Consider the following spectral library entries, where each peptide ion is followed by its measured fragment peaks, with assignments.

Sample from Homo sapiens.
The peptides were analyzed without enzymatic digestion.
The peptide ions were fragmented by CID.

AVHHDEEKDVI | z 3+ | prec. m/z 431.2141
107.338	23	?
120.215	22	?
123.366	22	?
143.118	59	a2
165.325	25	?
171.113	52	b2
173.101	28	?
194.534	24	?
215.139	25	?
229.360	23	?
279.290	24	?
280.633	55	b5(2+)
284.448	22	?
296.016	28	?
308.172	35	b3
315.952	22	?
322.713	27	?
334.878	23	?
345.154	76	b6(2+)
345.652	29	?
347.554	24	?
350.894	87	?
352.891	313	?
359.178	29	?
363.847	24	?
368.906	86	?
370.902	204	?
374.514	124	y9(3+)
378.183	93	?
378.845	24	?
381.217	112	?
387.514	43	?
387.853	74	?
391.203	29	?
391.454	59	?
393.573	43	?
393.946	23	?
395.671	33	?
396.725	27	?
397.701	161	?
397.952	194	?
402.193	26	?
404.871	28	?
406.200	25	?
407.536	73	y10(3+)
407.869	88	y10(3+)+i
410.206	25	?
410.542	121	?
410.892	45	?
412.894	176	?
414.204	23	?
415.878	428	?
418.961	61	?
419.223	46	?
419.534	228	?
420.205	55	?
421.961	24	?
423.465	73	?
423.717	52	?
424.901	59	?
425.233	61	?
425.961	83	?
459.291	24	?
468.257	71	?
474.295	36	y4
486.711	26	?
489.251	25	?
492.731	99	y8(2+)
493.239	75	?
495.717	155	?
503.774	26	?
512.741	55	?
513.064	23	?
513.234	54	?
524.261	24	?
529.936	85	?
530.263	111	?
531.231	131	b9(2+)
535.588	45	?
538.768	65	?
539.278	57	?
541.268	102	?
541.593	99	?
545.253	67	?
552.262	51	y9-H2O(2+)
552.756	41	y9-NH3(2+)
561.264	999	y9(2+)
563.243	24	?
566.774	117	?
567.754	85	?
580.770	417	b10(2+)
589.777	54	?
603.332	37	y5
610.806	28	y10(2+)
663.425	25	?
687.226	23	?
716.315	28	?
760.630	30	?
899.498	23	?
976.188	25	?
ID confidence: 99%

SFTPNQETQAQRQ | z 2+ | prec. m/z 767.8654
248.065	17	?
268.707	21	?
294.436	19	?
303.176	81	y2
319.752	21	?
381.865	25	?
431.236	60	y3
502.272	89	y4
526.355	21	?
527.256	39	?
541.296	22	?
577.781	33	?
583.274	19	?
591.282	23	y10-H2O(2+)
591.776	71	y10-NH3(2+)
600.291	999	y10(2+)
630.330	72	y5
633.292	39	?
641.813	94	y11-H2O(2+)
650.816	701	y11(2+)
661.939	25	?
678.948	21	?
685.818	56	b12-H2O(2+)
694.832	142	b12(2+)
709.420	40	?
731.379	91	y6
749.856	38	?
750.338	74	?
758.859	246	parent-H2O(2+)
786.333	25	b7-H2O
860.418	71	y7
988.485	33	y8
1033.446	52	b9
1122.360	23	?
1199.581	146	y10
1214.552	34	b11-H2O
1232.540	55	b11
1415.673	21	?
ID confidence: 99%

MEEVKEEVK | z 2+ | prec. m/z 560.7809
145.069	192	?
149.871	176	?
154.125	189	?
160.263	185	?
232.975	194	?
245.227	212	?
246.181	833	y2
246.678	187	?
247.108	256	?
261.087	331	b2
270.253	213	?
273.898	254	?
306.174	200	?
316.326	211	?
345.144	227	?
353.892	221	?
375.220	371	y3
379.193	428	?
380.201	238	?
390.134	387	b3
421.731	789	y7-H2O(2+)
432.066	239	?
482.839	779	?
486.251	579	y4-H2O
496.491	226	?
504.262	453	y4
517.210	838	?
539.083	237	?
542.501	243	?
542.766	265	?
543.263	452	?
551.769	565	parent-H2O(2+)
554.613	359	?
604.111	263	?
632.356	550	y5
731.436	829	y6
734.244	238	?
829.230	222	?
860.473	993	y7
865.506	218	?
875.382	999	b7
876.367	410	?
918.241	252	?
946.662	255	?
989.517	382	y8
ID confidence: 99%

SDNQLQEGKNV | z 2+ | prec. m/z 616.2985
173.856	31	?
180.869	31	?
194.508	38	?
211.959	34	?
232.126	81	y2
275.707	34	?
335.418	36	?
397.326	34	?
402.478	36	?
410.128	34	?
417.245	289	y4
428.136	41	b4-NH3
445.164	89	b4
448.391	36	?
456.730	62	?
474.480	35	?
478.394	36	?
492.230	63	b9-NH3(2+)
500.737	97	b9(2+)
515.267	108	y9(2+)
525.199	36	?
528.273	99	y5-H2O
535.245	61	?
540.234	97	b5-H2O
541.226	160	b5-NH3
541.334	83	?
543.754	60	?
546.289	357	y5
548.749	126	b10-H2O(2+)
549.249	225	b10-NH3(2+)
549.737	119	?
557.760	552	b10(2+)
558.254	999	b5
559.347	87	?
566.758	96	?
567.280	201	?
584.520	38	?
584.780	108	?
585.274	112	?
590.259	66	?
590.762	77	?
593.296	457	?
593.789	776	?
598.402	300	?
598.780	280	?
599.279	334	?
607.294	553	parent-H2O(2+)
607.790	713	parent-NH3(2+)
652.257	36	?
656.333	59	y6-H2O
657.317	120	y6-NH3
669.286	150	b6-NH3
674.349	250	y6
675.338	80	?
686.310	179	b6
707.048	42	?
787.429	201	y7
797.329	59	b7-H2O
798.324	117	b7-NH3
800.417	40	?
815.348	204	b7
855.345	61	b8-NH3
872.378	54	b8
886.687	41	?
886.954	40	?
953.820	38	?
982.453	54	b9-H2O
1000.467	448	b9
1115.491	66	?
1145.042	55	?
ID confidence: 99%